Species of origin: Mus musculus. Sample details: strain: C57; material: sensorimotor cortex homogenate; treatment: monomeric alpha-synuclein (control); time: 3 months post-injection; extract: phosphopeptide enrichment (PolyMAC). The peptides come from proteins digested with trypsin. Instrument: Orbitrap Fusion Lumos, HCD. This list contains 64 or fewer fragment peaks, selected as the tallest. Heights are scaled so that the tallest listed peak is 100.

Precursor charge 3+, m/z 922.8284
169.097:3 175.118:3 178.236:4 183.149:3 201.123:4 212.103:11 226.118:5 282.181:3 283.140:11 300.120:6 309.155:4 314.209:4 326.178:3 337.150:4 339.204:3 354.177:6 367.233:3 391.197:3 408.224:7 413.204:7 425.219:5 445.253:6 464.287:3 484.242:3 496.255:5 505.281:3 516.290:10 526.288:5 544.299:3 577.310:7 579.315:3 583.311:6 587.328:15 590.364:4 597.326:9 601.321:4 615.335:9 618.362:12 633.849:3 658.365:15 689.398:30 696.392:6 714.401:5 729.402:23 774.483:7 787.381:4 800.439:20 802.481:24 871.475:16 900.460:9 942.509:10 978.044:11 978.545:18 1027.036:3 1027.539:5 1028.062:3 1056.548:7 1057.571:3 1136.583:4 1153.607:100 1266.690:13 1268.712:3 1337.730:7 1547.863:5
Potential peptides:
* ETSLLAVPGALS[+79.9663]PLAIPNAAAAAAAAAAGR	almost certain, 99%
Modified residues: phosphorylation on S12
Error: +5.7 ppm
Explained intensity: 72%
Protein match: Polypyrimidine tract-binding protein 2 (Ptbp2, Q91Z31)
Position in protein: 297-326
Taxon: Mus musculus
Measured neutral mass: 2765.463 Da
Ion assignments:
  175.12 y1
  201.12 int. SL
  212.10 int. PN
  226.12 int. PGA
  282.18 int. PLA
  283.14 int. PNA
  300.12 b3-H2O
  314.21 int. SLL
  339.20 int. PGAL
  354.18 int. PNAA
  413.20 b4-H2O
  445.25 y5
  496.26 int. PNAAAA
  516.29 y6
  526.29 b5-H2O
  544.30 b5
  577.31 y14(2+)
  587.33 y7
  597.33 b6-H2O
  615.34 b6
  633.85 y15(2+)
  658.37 y8
  696.39 b7-H2O
  714.40 b7
  729.40 y9
  800.44 y10
  871.48 y11
  942.51 y12
  978.04 y23-H3PO4(2+)
  978.55 y23-H3PO4(2+) 13C
  1027.04 y23(2+)
  1027.54 y23(2+) 13C
  1056.55 y13
  1136.58 y14-NH3
  1153.61 y14
  1266.69 y15
  1337.73 y16
  1547.86 y18